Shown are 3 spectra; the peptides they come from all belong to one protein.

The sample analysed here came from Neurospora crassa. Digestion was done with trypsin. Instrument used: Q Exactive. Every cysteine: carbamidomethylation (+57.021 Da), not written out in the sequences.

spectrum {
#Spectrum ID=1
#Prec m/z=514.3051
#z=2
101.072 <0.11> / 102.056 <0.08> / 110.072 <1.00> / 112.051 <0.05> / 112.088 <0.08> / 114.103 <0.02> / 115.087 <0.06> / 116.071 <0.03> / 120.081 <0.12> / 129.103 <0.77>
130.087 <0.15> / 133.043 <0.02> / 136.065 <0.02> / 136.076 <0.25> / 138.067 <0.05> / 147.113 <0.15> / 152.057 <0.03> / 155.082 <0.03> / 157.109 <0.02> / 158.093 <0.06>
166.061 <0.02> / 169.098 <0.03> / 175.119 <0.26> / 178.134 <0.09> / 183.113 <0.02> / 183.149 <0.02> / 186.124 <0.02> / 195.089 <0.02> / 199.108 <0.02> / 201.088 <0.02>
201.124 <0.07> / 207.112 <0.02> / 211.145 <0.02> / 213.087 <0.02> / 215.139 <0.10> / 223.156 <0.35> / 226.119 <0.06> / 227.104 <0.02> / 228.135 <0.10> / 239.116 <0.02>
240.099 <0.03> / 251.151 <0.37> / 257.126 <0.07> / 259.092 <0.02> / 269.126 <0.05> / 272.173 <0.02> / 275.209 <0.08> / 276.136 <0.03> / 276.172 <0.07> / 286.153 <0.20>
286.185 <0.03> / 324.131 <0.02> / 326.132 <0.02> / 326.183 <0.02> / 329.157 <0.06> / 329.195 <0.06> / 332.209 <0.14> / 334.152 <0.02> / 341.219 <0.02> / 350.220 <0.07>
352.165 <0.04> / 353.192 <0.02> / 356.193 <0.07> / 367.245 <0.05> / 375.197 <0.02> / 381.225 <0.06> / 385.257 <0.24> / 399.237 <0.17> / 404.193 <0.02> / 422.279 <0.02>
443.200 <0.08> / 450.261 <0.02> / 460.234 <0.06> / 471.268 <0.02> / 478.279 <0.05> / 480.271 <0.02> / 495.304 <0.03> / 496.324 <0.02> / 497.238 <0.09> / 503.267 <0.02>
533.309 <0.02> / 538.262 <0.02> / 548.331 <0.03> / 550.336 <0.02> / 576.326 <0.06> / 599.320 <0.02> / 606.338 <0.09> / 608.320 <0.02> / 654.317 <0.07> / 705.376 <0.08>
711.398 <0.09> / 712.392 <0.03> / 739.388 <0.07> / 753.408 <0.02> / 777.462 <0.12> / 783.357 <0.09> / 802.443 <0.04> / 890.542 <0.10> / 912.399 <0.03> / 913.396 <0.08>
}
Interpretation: HLVQQFKK
How sure: firm, 99%
Not ruled out: none close
Fragment matches:
* 147.113 = y1
* 275.209 = y2
* 422.279 = y3
* 550.336 = y4
* 777.462 = y6
* 890.542 = y7
* 251.151 = b2
* 350.220 = b3
* 478.279 = b4
* 606.338 = b5
* 753.408 = b6
* 129.103 = y1-H2O
* 130.087 = y1-NH3
* 533.309 = y4-NH3
* 332.209 = b3-H2O
* 223.156 = a2
* 341.219 = internal LVQ
* 356.193 = internal VQQ
* 404.193 = internal QQF
* 503.267 = internal VQQF
* 101.072 = imm. Q
* 110.072 = imm. H
* 120.081 = imm. F

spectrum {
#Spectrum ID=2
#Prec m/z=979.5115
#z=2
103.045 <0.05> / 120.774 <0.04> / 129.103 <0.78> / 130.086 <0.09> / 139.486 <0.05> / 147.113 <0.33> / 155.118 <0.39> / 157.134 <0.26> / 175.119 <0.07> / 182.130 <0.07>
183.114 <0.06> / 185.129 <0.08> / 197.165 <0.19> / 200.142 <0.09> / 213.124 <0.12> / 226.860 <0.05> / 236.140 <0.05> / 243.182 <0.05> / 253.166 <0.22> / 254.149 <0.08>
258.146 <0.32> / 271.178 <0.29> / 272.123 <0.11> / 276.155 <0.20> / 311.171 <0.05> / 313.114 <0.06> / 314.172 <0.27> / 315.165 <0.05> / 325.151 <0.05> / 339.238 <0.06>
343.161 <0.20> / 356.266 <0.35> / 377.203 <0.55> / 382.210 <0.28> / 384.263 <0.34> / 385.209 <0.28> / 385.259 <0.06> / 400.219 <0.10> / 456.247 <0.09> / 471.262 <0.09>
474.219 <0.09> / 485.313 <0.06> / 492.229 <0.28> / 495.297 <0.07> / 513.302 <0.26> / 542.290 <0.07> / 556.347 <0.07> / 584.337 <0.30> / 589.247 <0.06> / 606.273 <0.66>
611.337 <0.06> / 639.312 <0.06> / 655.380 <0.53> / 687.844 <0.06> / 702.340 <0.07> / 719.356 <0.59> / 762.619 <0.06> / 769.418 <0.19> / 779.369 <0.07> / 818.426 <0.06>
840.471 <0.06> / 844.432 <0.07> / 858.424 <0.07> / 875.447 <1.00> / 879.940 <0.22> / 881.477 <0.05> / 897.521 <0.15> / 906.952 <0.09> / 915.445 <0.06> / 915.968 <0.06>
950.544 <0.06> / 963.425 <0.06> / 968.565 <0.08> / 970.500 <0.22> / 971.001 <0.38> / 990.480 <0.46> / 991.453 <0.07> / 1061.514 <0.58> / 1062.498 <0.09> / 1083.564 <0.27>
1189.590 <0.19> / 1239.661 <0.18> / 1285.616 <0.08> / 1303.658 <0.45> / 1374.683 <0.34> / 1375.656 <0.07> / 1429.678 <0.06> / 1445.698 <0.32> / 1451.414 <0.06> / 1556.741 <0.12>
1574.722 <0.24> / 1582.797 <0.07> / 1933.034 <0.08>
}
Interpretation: KAAIEAANKADGVLNDTEK
How sure: firm, 99%
Not ruled out: none close
Fragment matches:
* 147.113 = y1
* 276.155 = y2
* 377.203 = y3
* 492.229 = y4
* 606.273 = y5
* 719.356 = y6
* 818.426 = y7
* 875.447 = y8
* 990.480 = y9
* 1061.514 = y10
* 1189.590 = y11
* 1303.658 = y12
* 1374.683 = y13
* 687.844 = y13^2
* 1445.698 = y14
* 844.432 = y16^2
* 879.940 = y17^2
* 200.142 = b2
* 271.178 = b3
* 384.263 = b4
* 513.302 = b5
* 584.337 = b6
* 655.380 = b7
* 769.418 = b8
* 897.521 = b9
* 968.565 = b10
* 1083.564 = b11
* 542.290 = b11^2
* 1239.661 = b13
* 129.103 = y1-H2O
* 130.086 = y1-NH3
* 258.146 = y2-H2O
* 474.219 = y4-H2O
* 589.247 = y5-NH3
* 702.340 = y6-NH3
* 858.424 = y8-NH3
* 1285.616 = y12-H2O
* 1556.741 = y15-H2O
* 779.369 = y15-NH3^2
* 906.952 = y18-NH3^2
* 182.130 = b2-H2O
* 183.114 = b2-NH3
* 253.166 = b3-H2O
* 254.149 = b3-NH3
* 495.297 = b5-H2O
* 950.544 = b10-H2O
* 611.337 = b13-H2O^2
* 243.182 = a3
* 356.266 = a4
* 556.347 = a6
* 970.500 = parent-H2O^2
* 971.001 = parent-NH3^2
* 157.134 = internal AI-CO
* 185.129 = internal AI
* 272.123 = internal EAA
* 314.172 = internal AIE
* 315.165 = internal KAD
* 343.161 = internal LND
* 385.209 = internal AAIE

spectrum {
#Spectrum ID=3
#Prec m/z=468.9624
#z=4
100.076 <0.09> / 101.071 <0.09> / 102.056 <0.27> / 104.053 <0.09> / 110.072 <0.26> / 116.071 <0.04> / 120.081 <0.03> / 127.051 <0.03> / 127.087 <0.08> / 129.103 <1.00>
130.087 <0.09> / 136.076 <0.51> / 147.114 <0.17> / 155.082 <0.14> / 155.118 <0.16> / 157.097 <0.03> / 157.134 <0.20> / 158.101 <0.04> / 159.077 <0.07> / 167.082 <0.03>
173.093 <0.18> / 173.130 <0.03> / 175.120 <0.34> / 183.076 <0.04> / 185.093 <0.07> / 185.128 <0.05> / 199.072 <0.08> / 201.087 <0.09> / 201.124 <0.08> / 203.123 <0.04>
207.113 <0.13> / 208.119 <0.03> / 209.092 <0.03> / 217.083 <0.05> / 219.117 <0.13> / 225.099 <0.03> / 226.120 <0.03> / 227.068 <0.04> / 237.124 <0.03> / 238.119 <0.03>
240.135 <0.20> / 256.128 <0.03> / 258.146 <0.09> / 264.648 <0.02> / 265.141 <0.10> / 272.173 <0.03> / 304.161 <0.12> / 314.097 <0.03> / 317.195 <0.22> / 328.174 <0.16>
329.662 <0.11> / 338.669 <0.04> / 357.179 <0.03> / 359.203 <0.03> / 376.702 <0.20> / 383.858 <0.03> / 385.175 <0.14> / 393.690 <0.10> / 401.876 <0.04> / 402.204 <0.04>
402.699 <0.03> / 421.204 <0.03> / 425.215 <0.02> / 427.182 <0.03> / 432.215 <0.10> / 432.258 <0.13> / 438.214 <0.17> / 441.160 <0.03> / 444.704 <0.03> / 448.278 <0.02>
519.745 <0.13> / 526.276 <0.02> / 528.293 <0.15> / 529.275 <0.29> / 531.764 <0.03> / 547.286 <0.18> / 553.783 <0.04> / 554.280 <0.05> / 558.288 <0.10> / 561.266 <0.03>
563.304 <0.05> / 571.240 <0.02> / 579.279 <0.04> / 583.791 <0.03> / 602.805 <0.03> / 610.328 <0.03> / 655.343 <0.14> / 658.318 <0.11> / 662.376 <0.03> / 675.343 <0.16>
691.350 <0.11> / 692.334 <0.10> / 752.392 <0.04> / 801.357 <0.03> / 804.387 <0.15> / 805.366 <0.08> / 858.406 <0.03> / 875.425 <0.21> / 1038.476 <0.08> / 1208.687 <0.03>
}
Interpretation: M(+15.99)VEDSEKYAEQDKER
How sure: firm, 99%
Not ruled out: none close
Fragment matches:
* 175.120 = y1
* 304.161 = y2
* 432.258 = y3
* 547.286 = y4
* 675.343 = y5
* 804.387 = y6
* 402.699 = y6^2
* 875.425 = y7
* 438.214 = y7^2
* 1038.476 = y8
* 519.745 = y8^2
* 583.791 = y9^2
* 208.119 = y3-NH3^2
* 529.275 = y4-H2O
* 265.141 = y4-H2O^2
* 658.318 = y5-NH3
* 329.662 = y5-NH3^2
* 393.690 = y6-H2O^2
* 858.406 = y7-NH3
* 805.366 = y13-NH3^2
* 427.182 = b4-CH4SO
* 219.117 = a2
* 101.071 = imm. Q
* 102.056 = imm. E
* 104.053 = imm. M
* 136.076 = imm. Y

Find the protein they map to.
Iron-sulfur cluster biogenesis chaperone, mitochondrial (hsp70-5, Q7RVX2).

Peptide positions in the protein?
HLVQQFKK (277-284), MVEDSEKYAEQDKER (553-567), KAAIEAANKADGVLNDTEK (568-586).

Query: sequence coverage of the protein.
Covered residues: 42/668 (6%).